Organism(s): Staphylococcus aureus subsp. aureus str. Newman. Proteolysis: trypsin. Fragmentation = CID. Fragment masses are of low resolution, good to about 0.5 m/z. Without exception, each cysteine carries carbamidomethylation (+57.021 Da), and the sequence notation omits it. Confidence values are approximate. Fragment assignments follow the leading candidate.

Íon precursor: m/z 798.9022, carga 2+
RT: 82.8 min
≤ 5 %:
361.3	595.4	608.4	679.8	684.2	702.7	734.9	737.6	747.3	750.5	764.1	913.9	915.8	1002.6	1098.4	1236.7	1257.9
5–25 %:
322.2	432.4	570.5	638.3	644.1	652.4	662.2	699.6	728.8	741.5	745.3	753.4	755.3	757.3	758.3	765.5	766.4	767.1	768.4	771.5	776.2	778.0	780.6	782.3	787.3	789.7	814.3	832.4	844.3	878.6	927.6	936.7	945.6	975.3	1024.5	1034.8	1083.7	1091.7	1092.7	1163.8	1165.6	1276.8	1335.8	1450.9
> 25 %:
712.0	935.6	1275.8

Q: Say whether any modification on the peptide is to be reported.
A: Modified: yes (oxidation on M3).

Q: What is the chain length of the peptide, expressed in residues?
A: Number of residues: 16.

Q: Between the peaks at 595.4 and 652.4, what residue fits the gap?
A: The gap amounts to 57.0; the matching residue is glycine (G) at residue mass 57.0.

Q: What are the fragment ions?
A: 322.2 b3, 361.3 y3, 432.4 y4, 595.4 y5, 638.3 y13++, 652.4 y6, 662.2 b7, 712.0 y14++, 765.5 y7, 766.4 y7 isotope, 789.7 precursor-H2O++, 814.3 b9-H2O, 832.4 b9, 878.6 y8, 927.6 b10-H2O, 935.6 y9, 936.7 y9 isotope, 945.6 b10, 1002.6 b11, 1034.8 y10, 1091.7 y11, 1092.7 y11 isotope, 1165.6 b12, 1236.7 b13, 1257.9 y13-H2O, 1275.8 y13, 1276.8 y13 isotope, 1335.8 b14, 1450.9 b15

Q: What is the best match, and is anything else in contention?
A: SSM[Oxidation]PSGVGILGYAVDK 0.99

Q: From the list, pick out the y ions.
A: y3, y4, y5, y6, y7, y8, y9, y10, y11, y13 and y14.

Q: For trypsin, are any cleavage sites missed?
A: None were missed.

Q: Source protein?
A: Formimidoylglutamase (hutG, A6QJH5), residues 40 to 55.

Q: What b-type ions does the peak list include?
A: b3, b7, b9, b10, b11, b12, b13, b14 and b15.